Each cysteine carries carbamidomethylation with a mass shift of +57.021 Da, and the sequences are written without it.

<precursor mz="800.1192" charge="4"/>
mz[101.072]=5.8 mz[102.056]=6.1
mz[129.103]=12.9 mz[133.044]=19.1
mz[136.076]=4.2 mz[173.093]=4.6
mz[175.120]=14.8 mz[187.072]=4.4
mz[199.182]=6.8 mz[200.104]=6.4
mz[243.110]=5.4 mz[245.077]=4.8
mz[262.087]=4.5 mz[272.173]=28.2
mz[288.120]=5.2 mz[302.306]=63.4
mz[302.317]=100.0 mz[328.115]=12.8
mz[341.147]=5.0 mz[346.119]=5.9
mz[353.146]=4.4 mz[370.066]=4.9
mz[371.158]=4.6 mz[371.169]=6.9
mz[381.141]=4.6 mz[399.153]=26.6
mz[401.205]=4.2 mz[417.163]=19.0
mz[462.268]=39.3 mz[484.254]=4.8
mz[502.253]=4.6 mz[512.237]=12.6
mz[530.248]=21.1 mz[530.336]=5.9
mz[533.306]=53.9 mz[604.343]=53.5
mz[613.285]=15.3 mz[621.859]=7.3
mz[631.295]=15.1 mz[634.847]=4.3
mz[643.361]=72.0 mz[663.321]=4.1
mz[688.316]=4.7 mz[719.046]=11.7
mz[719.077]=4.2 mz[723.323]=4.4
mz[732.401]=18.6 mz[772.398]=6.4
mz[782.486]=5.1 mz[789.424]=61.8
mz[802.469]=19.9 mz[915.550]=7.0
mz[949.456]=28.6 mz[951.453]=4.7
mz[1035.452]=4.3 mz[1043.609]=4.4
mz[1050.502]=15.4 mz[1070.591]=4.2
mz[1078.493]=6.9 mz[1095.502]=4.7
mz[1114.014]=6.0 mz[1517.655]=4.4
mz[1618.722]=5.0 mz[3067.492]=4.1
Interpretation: EDTALTGPGEAAGATHPGAQGEETCGQAASSLR
Certainty: firm, 99%
Alternative assignments: nothing close
Elemental formula: C128H205N41O53S
Calculated mass: 3196.4327 Da
Matched intensity: 55%
Cleavages seen: 16 of 32
Protein match: TACC3 protein (TACC3, A6QL93)
Neutral mass: 3196.448 Da
Stretches of unproven order: E1-D2, P8-E10, A12-E23, S30-L32
Fragment ions: 789.424 is y_8 | 533.306 is y_5 | 604.343 is y_6 | 462.268 is y_4 | 949.456 is y_9 | 399.153 is b_4-18 | 530.248 is b_5 | 133.044 is Imm-C(cam) | 417.163 is b_4 | 732.401 is y_7 | 1050.502 is y_10 | 613.285 is b_6-18 | 631.295 is b_6 | 175.120 is y_1 | 328.115 is b_3-18 | 512.237 is b_5-18 | 1078.493 is y_22^2 | 772.398 is y_8-17 | 200.104 is internal-AQ | 102.056 is a_1 | 1114.014 is y_23^2 | 346.119 is internal-CGQ | 101.072 is Imm-Q | 288.120 is internal-DTA | 341.147 is internal-GPGE | 245.077 is b_2 | 951.453 is y_30^3 | 1095.502 is b_12-18 | 688.316 is b_7 | 502.253 is a_5 | 173.093 is internal-TA | 262.087 is internal-TC | 187.072 is internal-GE | 401.205 is internal-DTAL

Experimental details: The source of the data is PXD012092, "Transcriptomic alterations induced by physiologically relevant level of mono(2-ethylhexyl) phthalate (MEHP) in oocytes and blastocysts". The sample was obtained from Bos taurus. Recorded for this sample: material: in vitro matured oocytes (pool of 200). The peptides come from proteins digested with trypsin. MS/MS acquired on Q Exactive.